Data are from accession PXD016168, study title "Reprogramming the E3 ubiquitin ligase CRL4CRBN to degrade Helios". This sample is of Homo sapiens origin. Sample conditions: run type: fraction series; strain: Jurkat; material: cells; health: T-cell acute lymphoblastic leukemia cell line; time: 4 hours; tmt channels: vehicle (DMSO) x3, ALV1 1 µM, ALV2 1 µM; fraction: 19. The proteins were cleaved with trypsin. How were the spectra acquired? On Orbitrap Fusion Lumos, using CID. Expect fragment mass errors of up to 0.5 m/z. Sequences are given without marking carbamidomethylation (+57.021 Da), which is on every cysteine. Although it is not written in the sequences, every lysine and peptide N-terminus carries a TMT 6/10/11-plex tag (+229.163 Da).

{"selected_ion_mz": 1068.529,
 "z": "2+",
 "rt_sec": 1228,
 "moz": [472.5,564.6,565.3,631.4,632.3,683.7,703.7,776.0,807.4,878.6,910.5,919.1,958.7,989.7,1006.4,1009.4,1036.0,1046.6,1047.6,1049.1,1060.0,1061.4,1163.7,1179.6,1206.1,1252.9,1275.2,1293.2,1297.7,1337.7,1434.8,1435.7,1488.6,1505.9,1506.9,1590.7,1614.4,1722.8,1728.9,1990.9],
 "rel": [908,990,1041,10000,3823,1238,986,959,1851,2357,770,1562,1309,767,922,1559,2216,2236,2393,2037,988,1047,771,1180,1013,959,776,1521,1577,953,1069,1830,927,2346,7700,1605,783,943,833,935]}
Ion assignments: 564.6 -> y3, 807.4 -> y6, 878.6 -> y7, 1179.6 -> y10, 1337.7 -> y12, 1434.8 -> y13, 1505.9 -> y14, 631.4 -> b5, 989.7 -> y8-H2O, 1046.6 -> y9-H2O, 1047.6 -> y9-NH3, 632.3 -> b5+i
Rank 1: AGGTDAPSAN[Deamidated]GEAGGESTK (prob. 85%)
Calculated mass: 2135.0384 Da | Matched intensity: 43% | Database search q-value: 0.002 | Protein's organism: Homo sapiens | Observed mass: 2135.043 Da